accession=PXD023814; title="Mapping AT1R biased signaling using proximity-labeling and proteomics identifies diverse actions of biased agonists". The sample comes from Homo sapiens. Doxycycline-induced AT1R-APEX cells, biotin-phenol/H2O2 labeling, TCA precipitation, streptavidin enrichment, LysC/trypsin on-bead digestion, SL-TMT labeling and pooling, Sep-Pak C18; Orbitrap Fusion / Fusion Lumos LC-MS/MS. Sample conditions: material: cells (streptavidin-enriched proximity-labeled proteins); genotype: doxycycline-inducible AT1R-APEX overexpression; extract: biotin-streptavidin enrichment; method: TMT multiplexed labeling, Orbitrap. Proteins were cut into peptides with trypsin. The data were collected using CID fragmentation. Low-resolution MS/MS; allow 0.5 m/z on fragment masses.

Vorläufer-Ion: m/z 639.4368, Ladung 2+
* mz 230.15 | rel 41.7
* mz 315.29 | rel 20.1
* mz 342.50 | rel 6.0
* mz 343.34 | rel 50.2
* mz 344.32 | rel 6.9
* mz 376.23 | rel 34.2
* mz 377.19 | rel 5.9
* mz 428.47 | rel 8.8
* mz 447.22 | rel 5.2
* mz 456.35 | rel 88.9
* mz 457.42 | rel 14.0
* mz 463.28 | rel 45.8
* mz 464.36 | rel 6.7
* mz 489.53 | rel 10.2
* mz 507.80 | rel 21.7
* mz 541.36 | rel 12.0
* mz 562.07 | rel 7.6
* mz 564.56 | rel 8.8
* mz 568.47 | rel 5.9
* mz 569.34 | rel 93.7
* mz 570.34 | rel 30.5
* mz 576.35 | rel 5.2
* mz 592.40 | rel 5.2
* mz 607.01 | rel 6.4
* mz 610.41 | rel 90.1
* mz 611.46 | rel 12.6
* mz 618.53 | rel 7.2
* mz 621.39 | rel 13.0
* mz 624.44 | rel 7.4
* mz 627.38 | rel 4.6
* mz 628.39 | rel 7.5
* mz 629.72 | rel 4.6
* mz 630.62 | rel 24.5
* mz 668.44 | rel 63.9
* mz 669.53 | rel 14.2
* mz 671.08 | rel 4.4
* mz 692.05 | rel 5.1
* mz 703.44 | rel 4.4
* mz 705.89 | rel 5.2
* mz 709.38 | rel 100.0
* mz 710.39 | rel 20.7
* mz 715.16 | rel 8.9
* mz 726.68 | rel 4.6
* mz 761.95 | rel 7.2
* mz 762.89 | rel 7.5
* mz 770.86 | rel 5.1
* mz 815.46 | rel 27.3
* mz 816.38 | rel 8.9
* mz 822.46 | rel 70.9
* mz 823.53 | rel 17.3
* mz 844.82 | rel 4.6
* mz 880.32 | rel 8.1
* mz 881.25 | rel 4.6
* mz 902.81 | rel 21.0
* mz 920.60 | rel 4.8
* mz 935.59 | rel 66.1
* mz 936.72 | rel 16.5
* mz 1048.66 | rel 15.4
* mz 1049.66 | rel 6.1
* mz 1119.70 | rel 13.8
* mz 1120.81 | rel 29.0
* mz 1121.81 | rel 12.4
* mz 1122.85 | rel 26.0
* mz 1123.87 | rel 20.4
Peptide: (tmt)-LLIVFSK(tmt) (98%)
PTMs: a TMT 6/10/11-plex tag on the N-terminus and a TMT 6/10/11-plex tag on K7 | Intensity explained: 70% | Precursor neutral mass: 1276.859 Da
Marked peaks: 709.38 (y4), 569.34 (b3), 610.41 (y3), 456.35 (b2), 822.46 (y5), 935.59 (y6), 668.44 (b4), 343.34 (b1), 463.28 (y2), 376.23 (y1), 570.34 (b3 13C), 815.46 (b5), 630.62 (precursor-H2O++), 710.39 (y4 13C), 315.29 (a1), 823.53 (y5 13C), 936.72 (y6 13C), 669.53 (b4 13C), 457.42 (b2 13C), 611.46 (y3 13C), 541.36 (a3), 816.38 (b5 13C), 464.36 (y2 13C), 377.19 (y1 13C), 592.40 (y3-H2O)